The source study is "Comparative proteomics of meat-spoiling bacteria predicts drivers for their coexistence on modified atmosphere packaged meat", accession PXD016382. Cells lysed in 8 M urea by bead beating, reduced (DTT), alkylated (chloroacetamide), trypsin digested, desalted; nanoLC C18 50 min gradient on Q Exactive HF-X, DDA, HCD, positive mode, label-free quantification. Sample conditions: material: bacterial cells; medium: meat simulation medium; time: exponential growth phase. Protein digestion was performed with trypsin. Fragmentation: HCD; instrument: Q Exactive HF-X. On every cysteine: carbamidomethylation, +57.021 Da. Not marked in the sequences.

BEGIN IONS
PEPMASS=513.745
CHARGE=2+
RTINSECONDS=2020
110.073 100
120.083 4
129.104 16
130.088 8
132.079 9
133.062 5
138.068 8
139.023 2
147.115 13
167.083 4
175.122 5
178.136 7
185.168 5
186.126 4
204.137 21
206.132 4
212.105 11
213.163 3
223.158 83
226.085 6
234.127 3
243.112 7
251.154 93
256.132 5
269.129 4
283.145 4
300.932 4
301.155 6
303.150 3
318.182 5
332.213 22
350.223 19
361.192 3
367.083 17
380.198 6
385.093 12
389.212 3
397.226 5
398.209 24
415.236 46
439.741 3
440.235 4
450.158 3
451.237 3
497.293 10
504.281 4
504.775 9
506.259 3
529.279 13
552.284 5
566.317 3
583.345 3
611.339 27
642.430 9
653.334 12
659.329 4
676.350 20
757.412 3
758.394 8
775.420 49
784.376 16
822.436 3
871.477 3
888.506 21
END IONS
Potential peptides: {"NQMTTFER": 0.90}
Mods: none | Elemental formula: C42H67N13O15S | Theoretical neutral mass: 1025.4600 Da | Intensity explained: 7% | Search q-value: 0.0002 | Species: Carnobacterium maltaromaticum | Measured neutral mass: 1025.475 Da | Order not shown by the fragments: N1-Q2, F6-E7
What each peak is: 120.08 = imm. F; 175.12 = y1; 226.09 = b2-NH3; 243.11 = b2; 451.24 = y3; 552.28 = y4; 653.33 = y5; 784.38 = y6
Likely also present: HLVFNPNGK/2 at m/z 513.29, with 147.12 = y1; 204.14 = y2; 251.15 = b2; 318.18 = y3; 350.22 = b3; 415.24 = y4; 497.29 = b4; 529.28 = y5; 611.34 = b5; 676.35 = y6; 775.42 = y7; 822.44 = b7; 888.51 = y8